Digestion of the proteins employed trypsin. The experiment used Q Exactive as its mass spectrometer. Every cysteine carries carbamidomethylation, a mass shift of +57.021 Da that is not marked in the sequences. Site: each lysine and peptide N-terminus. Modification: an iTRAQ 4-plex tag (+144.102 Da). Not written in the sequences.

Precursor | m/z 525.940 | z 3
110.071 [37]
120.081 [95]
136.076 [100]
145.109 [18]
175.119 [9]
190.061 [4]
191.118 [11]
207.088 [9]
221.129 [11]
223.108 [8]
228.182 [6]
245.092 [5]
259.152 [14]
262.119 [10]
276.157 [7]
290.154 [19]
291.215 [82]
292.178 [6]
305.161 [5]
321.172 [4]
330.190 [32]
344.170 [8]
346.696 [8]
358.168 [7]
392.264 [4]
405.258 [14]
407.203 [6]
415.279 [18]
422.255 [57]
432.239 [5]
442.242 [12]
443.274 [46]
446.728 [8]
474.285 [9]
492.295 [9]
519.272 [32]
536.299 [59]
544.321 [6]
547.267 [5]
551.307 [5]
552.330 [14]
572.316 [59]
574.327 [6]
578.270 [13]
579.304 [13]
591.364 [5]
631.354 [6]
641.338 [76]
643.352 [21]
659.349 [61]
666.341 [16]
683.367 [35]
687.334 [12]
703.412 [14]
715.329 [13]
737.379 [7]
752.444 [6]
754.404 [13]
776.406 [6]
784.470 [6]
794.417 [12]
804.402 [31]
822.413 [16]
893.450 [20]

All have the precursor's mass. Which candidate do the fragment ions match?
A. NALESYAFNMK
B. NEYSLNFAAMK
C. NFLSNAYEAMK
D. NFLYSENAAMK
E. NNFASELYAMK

The answer is A, NALESYAFNMK. The b and y ions that match come to 12 for A, 3 for B, 3 for C, 3 for D and 3 for E.

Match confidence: 99%
Fragment ions: 136.08 [imm Y], 120.08 [imm F], 291.22 [y1], 641.34 [b5-H2O], 659.35 [b5], 536.30 [y3], 572.32 [b4], 422.26 [y2], 443.27 [b3], 683.37 [y4], 330.19 [b2], 519.27 [y3-NH3], 804.40 [b6-H2O], 893.45 [b7], 145.11 [cleaved tag], 415.28 [a3], 822.41 [b6], 666.34 [y4-NH3], 259.15 [b1], 754.40 [y5], 794.42 [a6], 262.12 [internal FN], 737.38 [y5-NH3], 544.32 [a4], 631.35 [a5]